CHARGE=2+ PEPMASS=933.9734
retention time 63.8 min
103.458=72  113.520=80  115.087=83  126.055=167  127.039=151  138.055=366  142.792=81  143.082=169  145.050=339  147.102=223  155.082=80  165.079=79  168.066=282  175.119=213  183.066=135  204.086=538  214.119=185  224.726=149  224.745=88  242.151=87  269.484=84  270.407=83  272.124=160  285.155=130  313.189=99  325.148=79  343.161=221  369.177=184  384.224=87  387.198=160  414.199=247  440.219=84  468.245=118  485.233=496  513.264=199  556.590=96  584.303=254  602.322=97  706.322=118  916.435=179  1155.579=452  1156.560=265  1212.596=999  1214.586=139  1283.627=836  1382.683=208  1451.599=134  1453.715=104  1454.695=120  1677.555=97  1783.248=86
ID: AAEAAAVAGPAAGAGEVAAGER, probability 99%
Mods: none
Precursor mass error: +4.9 ppm
From protein: Uncharacterized protein (CHLRE_04g212550v5, A0A2K3DTY8)
Protein positions: 624-645
Taxon: Chlamydomonas reinhardtii
Measured neutral mass: 1865.932 Da
Marked peaks: 115.087 -> a2+, 143.082 -> b2+, 155.082 -> int GP, 175.119 -> y1+, 214.119 -> int AAA, 242.151 -> int AAV, 272.124 -> b3+, 313.189 -> int AAAV, 325.148 -> b4-H2O+, 343.161 -> b4+, 414.199 -> b5+, 485.233 -> b6+, 584.303 -> b7+, 602.322 -> y6+, 916.435 -> y10+, 1155.579 -> y13+, 1212.596 -> y14+, 1283.627 -> y15+, 1382.683 -> y16+, 1453.715 -> y17+

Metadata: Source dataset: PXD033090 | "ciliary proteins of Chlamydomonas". The sample under study is from Chlamydomonas reinhardtii. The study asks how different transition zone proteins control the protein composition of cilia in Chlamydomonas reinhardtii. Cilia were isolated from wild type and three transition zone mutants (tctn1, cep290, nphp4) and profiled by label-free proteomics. Experimental condition: strain: 21gr (CC-1690, mt+); genotype: wild type; material: cilia. Digestion protease: trypsin. Which instrument and fragmentation? Q Exactive HF and HCD.